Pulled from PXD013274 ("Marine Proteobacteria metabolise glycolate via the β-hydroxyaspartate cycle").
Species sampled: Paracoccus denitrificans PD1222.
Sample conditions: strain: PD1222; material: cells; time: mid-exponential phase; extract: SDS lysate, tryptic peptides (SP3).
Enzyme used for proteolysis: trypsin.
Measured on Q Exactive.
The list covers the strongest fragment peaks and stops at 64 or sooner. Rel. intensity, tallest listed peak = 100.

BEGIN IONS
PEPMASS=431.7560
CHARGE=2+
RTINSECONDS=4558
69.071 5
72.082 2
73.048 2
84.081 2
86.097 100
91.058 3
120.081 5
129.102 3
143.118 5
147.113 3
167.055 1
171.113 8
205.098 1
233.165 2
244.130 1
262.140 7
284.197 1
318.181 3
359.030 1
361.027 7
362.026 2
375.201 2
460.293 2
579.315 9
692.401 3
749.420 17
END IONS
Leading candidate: IGLFGLDK - 99%
Modifications: none; Error: +1.7 ppm; Matched intensity: 87%; Bonds covered: 5 of 7; Species: Paracoccus denitrificans; Residues the ladder does not order: F4-L6
Explained peaks:
mz,ion
84.081,immonium K-NH3
86.097,immonium L/I
120.081,immonium F
129.102,y1-H2O
143.118,a2
147.113,y1
171.113,b2
205.098,internal FG
244.130,y2-H2O
262.140,y2
284.197,b3
318.181,internal GLF
375.201,internal GLFG
579.315,y5
692.401,y6
749.420,y7